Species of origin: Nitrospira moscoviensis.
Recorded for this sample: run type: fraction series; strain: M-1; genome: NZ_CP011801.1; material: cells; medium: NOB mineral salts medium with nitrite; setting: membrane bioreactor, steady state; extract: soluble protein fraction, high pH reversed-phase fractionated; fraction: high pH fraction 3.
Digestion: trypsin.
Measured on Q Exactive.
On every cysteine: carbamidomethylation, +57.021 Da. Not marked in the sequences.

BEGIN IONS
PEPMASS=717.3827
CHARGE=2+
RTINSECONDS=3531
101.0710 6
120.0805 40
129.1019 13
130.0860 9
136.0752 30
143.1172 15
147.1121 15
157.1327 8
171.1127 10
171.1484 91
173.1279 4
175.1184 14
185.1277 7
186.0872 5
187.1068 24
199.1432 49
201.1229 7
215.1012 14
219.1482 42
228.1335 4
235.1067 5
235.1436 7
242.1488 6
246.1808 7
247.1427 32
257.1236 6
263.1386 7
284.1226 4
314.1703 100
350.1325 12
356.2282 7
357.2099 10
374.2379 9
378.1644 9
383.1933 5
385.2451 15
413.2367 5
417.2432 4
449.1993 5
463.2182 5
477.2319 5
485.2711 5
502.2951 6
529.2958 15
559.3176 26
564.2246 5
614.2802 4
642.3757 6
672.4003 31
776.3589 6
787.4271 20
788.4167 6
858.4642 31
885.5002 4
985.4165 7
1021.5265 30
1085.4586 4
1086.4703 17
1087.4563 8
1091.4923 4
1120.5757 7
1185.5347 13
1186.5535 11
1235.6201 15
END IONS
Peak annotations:
147.1121,y1
246.1808,y2
374.2379,y3
502.2951,y4
559.3176,y5
672.4003,y6
787.4271,y7
858.4642,y8
1021.5265,y9
1235.6201,y11
199.1432,b2
314.1703,b3
413.2367,b4
129.1019,y1-18
130.0860,y1-17
356.2282,y3-18
357.2099,y3-17
485.2711,y4-17
171.1484,a2
385.2451,a4
143.1172,internal LG-28
171.1127,internal LG
186.0872,internal GQ
187.1068,internal VD-28
215.1012,internal VD
228.1335,internal QV
235.1067,internal YA
235.1436,internal VY-28
257.1236,internal QQ
263.1386,internal VY
350.1325,internal YAD
378.1644,internal DVY
449.1993,internal DVYA
463.2182,internal YADL
477.2319,internal VDVY
101.0710,imm(Q)
136.0752,imm(Y)
Rank 1: VVDVYADLGQQVK
Probability: 99%
Formula: C64H104N16O21; Precursor mass error: -3.7 ppm; Bond coverage: 11 of 12; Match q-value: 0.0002; From protein: Putative Heavy metal efflux system, membrane fusion protein (NITMOv2_2615, A0A0K2GDK0); Taxon: Nitrospira moscoviensis; Order not shown by the fragments: none